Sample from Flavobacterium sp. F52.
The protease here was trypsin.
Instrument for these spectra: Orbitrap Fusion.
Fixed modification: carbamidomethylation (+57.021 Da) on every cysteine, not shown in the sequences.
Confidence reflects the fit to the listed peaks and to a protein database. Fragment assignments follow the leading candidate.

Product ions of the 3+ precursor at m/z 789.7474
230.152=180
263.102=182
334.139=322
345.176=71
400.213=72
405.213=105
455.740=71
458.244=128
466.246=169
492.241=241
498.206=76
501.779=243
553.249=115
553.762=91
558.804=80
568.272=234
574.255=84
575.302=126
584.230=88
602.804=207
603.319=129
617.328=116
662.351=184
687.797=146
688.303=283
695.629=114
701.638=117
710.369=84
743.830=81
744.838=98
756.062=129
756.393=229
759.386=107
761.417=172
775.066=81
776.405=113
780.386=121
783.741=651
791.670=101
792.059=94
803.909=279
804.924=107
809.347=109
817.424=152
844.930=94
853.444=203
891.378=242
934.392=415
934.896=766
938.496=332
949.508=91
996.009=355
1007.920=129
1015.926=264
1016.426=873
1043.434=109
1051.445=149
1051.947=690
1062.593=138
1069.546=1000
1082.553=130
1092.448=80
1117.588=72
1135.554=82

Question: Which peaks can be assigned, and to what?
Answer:
y5 575.302
y7 817.424
y9^2 501.779
y10 1117.588
y11^2 602.804
y15^2 803.909
y16^2 853.444
y18^2 938.496
y19^2 996.009
y20^2 1069.546
y21^3 756.062
b2 230.152
b4 492.241
b6 662.351
b7 761.417
b9 949.508
b10 1062.593
b20^2 1082.553
y7-H2O^2 400.213
y16-NH3^2 844.930
b9-H2O^2 466.246
b12-NH3^2 617.328
prec-H2O^3 783.741
int(FD) 263.102
y21^3+i 756.393

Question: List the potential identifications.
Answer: TKFDGIVSTITSN(deam)GKEIIEEGK
Conf.: 95%
Also possible: none close